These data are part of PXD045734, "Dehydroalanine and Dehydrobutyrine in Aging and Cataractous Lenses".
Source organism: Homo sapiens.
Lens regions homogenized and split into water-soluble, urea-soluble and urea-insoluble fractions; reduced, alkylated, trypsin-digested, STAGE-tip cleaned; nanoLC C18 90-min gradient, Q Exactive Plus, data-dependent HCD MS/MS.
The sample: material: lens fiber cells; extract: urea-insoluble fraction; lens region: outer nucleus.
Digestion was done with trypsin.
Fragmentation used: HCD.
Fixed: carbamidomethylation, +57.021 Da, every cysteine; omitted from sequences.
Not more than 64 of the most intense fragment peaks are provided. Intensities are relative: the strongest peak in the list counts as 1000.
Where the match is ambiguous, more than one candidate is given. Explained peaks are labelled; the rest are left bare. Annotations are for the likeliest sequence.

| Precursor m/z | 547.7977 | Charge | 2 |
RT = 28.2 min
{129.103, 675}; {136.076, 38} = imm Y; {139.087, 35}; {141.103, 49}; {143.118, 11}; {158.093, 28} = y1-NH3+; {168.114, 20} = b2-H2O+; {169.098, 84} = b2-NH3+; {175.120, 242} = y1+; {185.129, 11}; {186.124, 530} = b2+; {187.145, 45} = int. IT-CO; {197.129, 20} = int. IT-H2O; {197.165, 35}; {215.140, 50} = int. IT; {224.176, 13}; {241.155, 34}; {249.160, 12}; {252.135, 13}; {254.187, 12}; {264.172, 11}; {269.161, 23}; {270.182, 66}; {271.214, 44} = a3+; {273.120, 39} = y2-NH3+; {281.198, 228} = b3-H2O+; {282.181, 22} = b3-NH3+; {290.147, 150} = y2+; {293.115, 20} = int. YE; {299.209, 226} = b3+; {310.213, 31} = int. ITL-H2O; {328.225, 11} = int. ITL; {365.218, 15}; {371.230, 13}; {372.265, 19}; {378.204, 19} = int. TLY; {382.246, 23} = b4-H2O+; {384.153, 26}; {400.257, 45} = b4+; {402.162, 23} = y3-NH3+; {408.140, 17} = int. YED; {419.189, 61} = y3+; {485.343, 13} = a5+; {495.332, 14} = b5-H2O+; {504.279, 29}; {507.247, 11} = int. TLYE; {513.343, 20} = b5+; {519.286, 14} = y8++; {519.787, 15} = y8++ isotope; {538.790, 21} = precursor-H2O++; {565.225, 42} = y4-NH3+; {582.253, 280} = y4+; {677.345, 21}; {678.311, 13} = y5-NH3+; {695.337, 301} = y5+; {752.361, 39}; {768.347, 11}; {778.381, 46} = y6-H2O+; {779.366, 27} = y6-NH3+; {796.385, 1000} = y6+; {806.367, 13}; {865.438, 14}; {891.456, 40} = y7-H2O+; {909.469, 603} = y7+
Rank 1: GKITLYEDR (0.99)
Formula: C48H79N13O16
Monoisotopic mass: 1093.5768 Da
Mass error: +3.7 ppm
Bond coverage: 8 of 8
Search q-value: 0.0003
Protein match: Gamma-crystallin D (CRYGD, P07320)
Protein's organism: Homo sapiens